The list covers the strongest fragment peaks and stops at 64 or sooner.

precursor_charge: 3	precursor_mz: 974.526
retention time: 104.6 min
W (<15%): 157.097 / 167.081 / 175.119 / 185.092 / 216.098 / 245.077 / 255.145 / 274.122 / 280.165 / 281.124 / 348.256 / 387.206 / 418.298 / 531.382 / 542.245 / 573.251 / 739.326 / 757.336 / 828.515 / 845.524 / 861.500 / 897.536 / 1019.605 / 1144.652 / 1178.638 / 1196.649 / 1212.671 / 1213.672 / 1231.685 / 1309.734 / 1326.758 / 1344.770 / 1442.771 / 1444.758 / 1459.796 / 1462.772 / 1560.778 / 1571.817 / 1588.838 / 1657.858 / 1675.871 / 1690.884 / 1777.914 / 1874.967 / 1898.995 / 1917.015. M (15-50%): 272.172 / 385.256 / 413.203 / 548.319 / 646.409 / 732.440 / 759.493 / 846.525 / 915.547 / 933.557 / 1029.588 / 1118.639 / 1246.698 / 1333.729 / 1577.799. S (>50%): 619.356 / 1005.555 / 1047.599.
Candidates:
#1 [+304.2071]-LLDLSSNPSIDESQLC[+57.0215]LIAYLPR: secure
Modified residues: a TMTpro tag on the N-terminus and carbamidomethylation on C16; Molecular formula: C123[13C]7H214N30[15N]2O41S; Matched intensity: 94%; Measured neutral mass: 2920.556 Da
Peaks accounted for: 1047.599 b7 | 1005.555 y8 | 619.356 y5 | 646.409 b3 | 272.172 y2 | 846.525 b5 | 759.493 b4 | 1118.639 y9 | 385.256 y3 | 1577.799 y13 | 1333.729 y11 | 1029.588 b7-18 | 732.440 y6 | 548.319 y4 | 933.557 b6 | 915.547 b6-18 | 1246.698 y10 | 413.203 internal PSID | 845.524 y7 | 1326.758 b10-18 | 1231.685 b9 | 1462.772 y12 | 418.298 b1 | 828.515 b5-18 | 1917.015 b15 | 255.145 y2-17 | 175.119 y1 | 531.382 b2 | 1344.770 b10 | 1019.605 a7 | 1213.672 b9-18 | 167.081 internal PS-18 | 1588.838 b12 | 185.092 internal PS | 1690.884 y14 | 542.245 internal PSIDE | 1874.967 y16 | 1459.796 b11 | 274.122 internal LC[+57.0215] | 1675.871 b13 | 245.077 internal DE | 1444.758 y12-18 | 157.097 internal PS-28 | 1144.652 b8 | 216.098 internal SQ | 387.206 internal LC[+57.0215]L | 1442.771 b11-17 | 1898.995 b15-18 | 1657.858 b13-18 | 1777.914 y15 | 1560.778 y13-17 | 1571.817 b12-17

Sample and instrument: Taxonomy: Rattus norvegicus. Conditions of this sample: material: hippocampus; time: aged (70 weeks old at start); tmt mix: ethanol gavage and water gavage rats; fraction: 10. Digest: trypsin. Instrument = Q Exactive HF.